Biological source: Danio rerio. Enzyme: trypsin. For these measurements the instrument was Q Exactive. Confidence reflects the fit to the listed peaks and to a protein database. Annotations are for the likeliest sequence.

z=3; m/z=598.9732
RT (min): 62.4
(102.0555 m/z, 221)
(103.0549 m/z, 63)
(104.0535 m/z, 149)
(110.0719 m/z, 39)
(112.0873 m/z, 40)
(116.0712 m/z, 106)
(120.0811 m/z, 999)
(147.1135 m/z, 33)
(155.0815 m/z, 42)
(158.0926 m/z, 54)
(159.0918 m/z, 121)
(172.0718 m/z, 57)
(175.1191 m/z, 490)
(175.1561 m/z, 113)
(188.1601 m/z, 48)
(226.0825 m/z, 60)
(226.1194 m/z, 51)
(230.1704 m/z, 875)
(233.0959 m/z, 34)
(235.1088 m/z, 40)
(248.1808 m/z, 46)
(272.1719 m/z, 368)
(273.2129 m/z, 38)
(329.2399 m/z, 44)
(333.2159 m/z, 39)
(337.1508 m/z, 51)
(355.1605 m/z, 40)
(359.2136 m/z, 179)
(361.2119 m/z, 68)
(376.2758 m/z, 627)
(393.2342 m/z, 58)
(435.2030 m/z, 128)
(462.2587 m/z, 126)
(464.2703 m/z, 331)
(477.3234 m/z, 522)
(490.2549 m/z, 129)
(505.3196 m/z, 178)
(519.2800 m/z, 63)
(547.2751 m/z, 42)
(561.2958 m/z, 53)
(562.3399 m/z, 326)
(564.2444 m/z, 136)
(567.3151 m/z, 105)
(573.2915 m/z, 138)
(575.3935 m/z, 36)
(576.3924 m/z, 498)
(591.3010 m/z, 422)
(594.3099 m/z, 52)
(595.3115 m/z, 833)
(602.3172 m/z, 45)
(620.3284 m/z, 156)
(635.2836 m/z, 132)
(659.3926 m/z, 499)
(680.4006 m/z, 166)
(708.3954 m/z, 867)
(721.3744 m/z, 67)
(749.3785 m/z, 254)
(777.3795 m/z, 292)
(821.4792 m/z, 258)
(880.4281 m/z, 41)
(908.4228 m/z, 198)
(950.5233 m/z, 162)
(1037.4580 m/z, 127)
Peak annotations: whole tag at 230.1704, y1 at 376.2758, y4 at 659.3926, b3 at 591.3010, y3 at 562.3399, b4 at 777.3795, imm. E at 102.0555, b5 at 908.4228, b1 at 359.2136, y2 at 505.3196, imm. M at 104.0535, b3-H2O at 573.2915, b2 at 490.2549, b6 at 1037.4580, a2 at 462.2587, imm. W at 159.0918, a5 at 880.4281
Possible identities:
1) (+229.16)-EMTWMEVPGEK(+229.16) 0.99
PTMs: a TMT 6/10/11-plex tag on the N-terminus and a TMT 6/10/11-plex tag on K11
Elemental formula: C74[13C]8H129N15[15N]2O23S2
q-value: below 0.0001
Protein match: Vacuolar protein sorting-associated protein 4B isoform X1 (vps4b, A0AC58GK36)
Location: 511-521
Measured neutral mass: 1793.898 Da
Residues the ladder does not order: none
Further peaks fit a co-eluting peptide: (+229.16)-YAMLIENGVVTK(+229.16)/3 at m/z 599.35, with b2 at 464.2703, y2 at 477.3234, y3 at 576.3924, b3 at 595.3115, b4 at 708.3954, b5 at 821.4792, b6 at 950.5233